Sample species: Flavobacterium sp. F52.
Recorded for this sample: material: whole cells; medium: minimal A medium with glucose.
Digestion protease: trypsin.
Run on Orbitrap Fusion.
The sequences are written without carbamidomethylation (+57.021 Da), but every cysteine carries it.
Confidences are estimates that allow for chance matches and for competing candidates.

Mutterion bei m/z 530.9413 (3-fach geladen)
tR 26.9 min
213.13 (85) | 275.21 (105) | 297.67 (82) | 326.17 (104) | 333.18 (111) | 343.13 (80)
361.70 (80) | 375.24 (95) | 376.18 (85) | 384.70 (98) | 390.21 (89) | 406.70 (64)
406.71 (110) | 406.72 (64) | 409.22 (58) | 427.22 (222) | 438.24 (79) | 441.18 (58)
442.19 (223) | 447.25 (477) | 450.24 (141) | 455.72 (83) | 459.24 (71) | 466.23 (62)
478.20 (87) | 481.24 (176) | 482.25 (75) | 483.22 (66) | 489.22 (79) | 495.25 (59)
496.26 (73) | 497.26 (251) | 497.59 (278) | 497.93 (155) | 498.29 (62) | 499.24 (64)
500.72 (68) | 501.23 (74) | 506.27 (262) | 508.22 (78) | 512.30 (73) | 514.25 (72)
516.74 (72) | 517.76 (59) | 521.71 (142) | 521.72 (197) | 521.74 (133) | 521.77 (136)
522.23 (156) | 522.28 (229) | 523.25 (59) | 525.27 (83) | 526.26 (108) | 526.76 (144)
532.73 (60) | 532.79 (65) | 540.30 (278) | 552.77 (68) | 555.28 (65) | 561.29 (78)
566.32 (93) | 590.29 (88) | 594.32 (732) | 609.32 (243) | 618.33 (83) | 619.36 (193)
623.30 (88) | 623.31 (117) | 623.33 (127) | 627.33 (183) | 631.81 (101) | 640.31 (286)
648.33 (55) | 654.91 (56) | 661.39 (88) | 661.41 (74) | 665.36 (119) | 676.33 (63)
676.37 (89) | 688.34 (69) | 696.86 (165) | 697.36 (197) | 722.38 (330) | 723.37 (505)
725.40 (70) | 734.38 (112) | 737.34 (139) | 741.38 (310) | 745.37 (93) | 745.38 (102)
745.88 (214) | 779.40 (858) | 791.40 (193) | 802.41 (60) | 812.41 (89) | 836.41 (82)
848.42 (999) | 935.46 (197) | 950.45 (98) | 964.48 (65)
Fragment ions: 275.21 y2 +KK; 447.25 y4 +GD; 594.32 y5 +F; 297.67 y5^2+; 665.36 y6 +A; 333.18 y6^2+; 722.38 y7 +G; 361.70 y7^2+; 779.40 y8 +G; 390.21 y8^2+; 964.48 y10 +NA; 526.26 y11^2+ +S; 640.31 y13^2+ +DL; 696.86 y14^2+ +I; 745.38 y15^2+ +P; 497.26 y15^3+; 427.22 b4; 540.30 b5 +L; 627.33 b6 +S; 741.38 b7 +N; 812.41 b8 +A; 648.33 y6-NH3; 631.81 y13-NH3^2+; 688.34 y14-NH3^2+; 609.32 b6-H2O; 723.37 b7-H2O; 512.30 a5; 326.17 internal-PID; 497.59 y15^3+ 13C; 697.36 y14^2+ 13C
Best candidate: TPIDLSNAGGAFGDKK
Probability: 0.99
Modifications: none | Formula: C69H111N19O24 | Calculated mass: 1589.8049 Da | Error: -1.8 ppm | Cleavages seen: 13 of 15 | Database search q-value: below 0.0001 | Precursor neutral mass: 1589.802 Da | Order taken from the database: G13-D14